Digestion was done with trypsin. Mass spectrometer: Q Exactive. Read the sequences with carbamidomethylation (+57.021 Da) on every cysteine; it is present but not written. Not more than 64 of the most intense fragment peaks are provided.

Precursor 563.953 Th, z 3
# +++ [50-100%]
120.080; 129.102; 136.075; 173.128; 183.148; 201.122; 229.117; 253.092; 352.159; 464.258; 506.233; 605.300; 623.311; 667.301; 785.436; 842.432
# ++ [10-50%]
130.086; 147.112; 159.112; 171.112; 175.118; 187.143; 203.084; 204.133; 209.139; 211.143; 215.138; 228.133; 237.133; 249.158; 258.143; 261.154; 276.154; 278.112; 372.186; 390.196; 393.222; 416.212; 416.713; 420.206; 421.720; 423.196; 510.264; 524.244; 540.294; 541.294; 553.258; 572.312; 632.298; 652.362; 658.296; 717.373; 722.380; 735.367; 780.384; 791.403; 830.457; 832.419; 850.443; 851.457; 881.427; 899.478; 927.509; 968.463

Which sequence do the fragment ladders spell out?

At charge 3+, a precursor m/z of 563.953 gives a neutral mass of 1688.837 Da.

y series | from C-terminus | start H2O + H+ (19.018):
y1 147.112: +128.094 = K
y2 261.154: +114.042 = N
y3 390.196: +129.042 = E
y4 553.258: +163.062 = Y
y5 667.301: +114.043 = N
y6 780.384: +113.083 = L/I
y7 881.427: +101.043 = T
y8 968.463: +87.036 = S
Interval from the last y ion to the full peptide (MH+): 721.38 = a gap, left open

In the b series, reading runs from the N-terminus and begins at a proton (1.007):
b2 253.092: +252.085 = maybe D + H; order not shown
b3 352.159: +99.067 = V
b4 423.196: +71.037 = A
b5 524.244: +101.048 = T
b6 623.311: +99.067 = V
b7 722.380: +99.069 = V

From these steps alone: <252.085>VATVVSTLNYENK. Any L could be I.

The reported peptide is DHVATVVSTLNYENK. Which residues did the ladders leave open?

252.085 = DH (calculated 252.086)
Its calculated mass is 1688.837 Da, and the precursor gives 1688.837.

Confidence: 0.99
Peak labels: [(129.102, "y1-H2O"), (130.086, "y1-NH3"), (136.075, "Y immonium"), (147.112, "y1"), (253.092, "b2"), (261.154, "y2"), (352.159, "b3"), (372.186, "y3-H2O"), (390.196, "y3"), (416.212, "int STLN"), (423.196, "b4"), (506.233, "b5-H2O"), (524.244, "b5"), (553.258, "y4"), (605.300, "b6-H2O"), (623.311, "b6"), (667.301, "y5"), (722.380, "b7"), (780.384, "y6"), (791.403, "b8-H2O"), (881.427, "y7"), (968.463, "y8")]